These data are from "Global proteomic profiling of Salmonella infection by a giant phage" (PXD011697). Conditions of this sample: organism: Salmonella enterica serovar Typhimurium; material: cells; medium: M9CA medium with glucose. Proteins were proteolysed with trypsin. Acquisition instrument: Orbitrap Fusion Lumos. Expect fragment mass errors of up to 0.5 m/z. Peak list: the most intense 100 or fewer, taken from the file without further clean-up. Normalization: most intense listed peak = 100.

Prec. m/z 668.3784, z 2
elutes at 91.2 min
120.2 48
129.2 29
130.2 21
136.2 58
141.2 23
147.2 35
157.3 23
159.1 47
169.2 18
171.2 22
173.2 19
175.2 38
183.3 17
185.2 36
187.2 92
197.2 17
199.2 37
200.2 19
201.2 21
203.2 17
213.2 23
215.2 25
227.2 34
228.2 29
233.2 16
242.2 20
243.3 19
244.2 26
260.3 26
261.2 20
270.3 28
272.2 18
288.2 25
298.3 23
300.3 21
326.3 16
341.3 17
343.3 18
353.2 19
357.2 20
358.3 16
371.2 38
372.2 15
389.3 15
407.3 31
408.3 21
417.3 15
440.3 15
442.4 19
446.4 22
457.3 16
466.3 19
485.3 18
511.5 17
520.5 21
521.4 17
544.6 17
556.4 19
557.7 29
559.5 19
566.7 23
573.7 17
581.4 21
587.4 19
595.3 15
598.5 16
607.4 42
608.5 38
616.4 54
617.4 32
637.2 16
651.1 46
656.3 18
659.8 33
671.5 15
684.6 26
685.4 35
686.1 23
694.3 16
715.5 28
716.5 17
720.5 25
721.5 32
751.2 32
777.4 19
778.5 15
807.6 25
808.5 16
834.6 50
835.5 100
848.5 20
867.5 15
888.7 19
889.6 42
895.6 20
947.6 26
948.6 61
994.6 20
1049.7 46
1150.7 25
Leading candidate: GETTLNLSLFLK (secure)
PTMs: none | Elemental formula: C61H102N14O19 | Theoretical neutral mass: 1334.7446 Da | Error: -1.7 ppm | Matched intensity: 26% | Cleavages seen: 10 of 11 | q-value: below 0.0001 | Measured neutral mass: 1334.742 Da
Annotated peaks: b2+ at 187.2, b6+ at 616.4, y7+ at 834.6, Imm-F at 120.2, a2+ at 159.1, y5+ at 607.4, b4-H2O+ at 371.2, y1+ at 147.2, precursor-H2O++ at 659.8, y3+ at 407.3, y1-H2O+ at 129.2, b3-H2O+ at 270.3, y2+ at 260.3, y8+ at 947.6, b3+ at 288.2, y6+ at 720.5, y4+ at 520.5, b2-H2O+ at 169.2, b4+ or y3-H2O+ at 389.3